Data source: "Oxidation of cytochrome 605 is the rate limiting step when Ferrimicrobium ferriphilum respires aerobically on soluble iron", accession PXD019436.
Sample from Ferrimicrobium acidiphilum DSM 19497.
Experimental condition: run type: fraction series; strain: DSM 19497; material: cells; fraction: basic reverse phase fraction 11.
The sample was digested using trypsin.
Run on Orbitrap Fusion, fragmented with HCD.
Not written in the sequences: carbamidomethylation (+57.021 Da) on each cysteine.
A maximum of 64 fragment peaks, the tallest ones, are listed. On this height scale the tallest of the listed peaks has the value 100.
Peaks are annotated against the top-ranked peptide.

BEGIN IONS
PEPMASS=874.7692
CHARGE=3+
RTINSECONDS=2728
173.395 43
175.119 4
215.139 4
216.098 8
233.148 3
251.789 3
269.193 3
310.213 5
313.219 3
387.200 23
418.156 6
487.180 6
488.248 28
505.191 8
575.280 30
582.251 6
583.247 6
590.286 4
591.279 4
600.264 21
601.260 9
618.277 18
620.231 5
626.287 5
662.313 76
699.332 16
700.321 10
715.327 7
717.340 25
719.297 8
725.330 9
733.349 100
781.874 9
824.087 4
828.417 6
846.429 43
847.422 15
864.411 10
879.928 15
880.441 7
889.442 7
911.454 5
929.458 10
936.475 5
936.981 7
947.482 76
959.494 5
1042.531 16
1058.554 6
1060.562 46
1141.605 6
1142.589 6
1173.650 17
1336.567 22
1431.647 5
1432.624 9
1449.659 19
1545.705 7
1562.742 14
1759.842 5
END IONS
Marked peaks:
- 175.119: y1
- 215.139: internal IT
- 216.098: b2
- 387.200: y3
- 418.156: b4
- 487.180: b5-H2O
- 488.248: y4
- 505.191: b5
- 575.280: y5
- 600.264: b6-H2O
- 618.277: b6
- 662.313: y6
- 699.332: b7-H2O
- 700.321: b7-NH3
- 717.340: b7
- 733.349: y7
- 828.417: y8-H2O
- 846.429: y8
- 864.411: b8
- 947.482: y9
- 1060.562: y10
- 1173.650: y11
- 1336.567: b12
- 1431.647: b13-H2O
- 1432.624: b13-NH3
- 1449.659: b13
- 1545.705: b14-NH3
- 1562.742: b14
- 1759.842: b16-NH3
Call: NTDSSIVFNENDLLITLASSTPDR 0.99
Mods: none
Calculated monoisotopic mass: 2621.2821 Da
Precursor mass error: +1.4 ppm
Bond coverage: 17 of 23
Observed mass: 2621.286 Da
Residues whose order the peaks leave open: N1-T2, D3-S4, N9-D12, P22-D23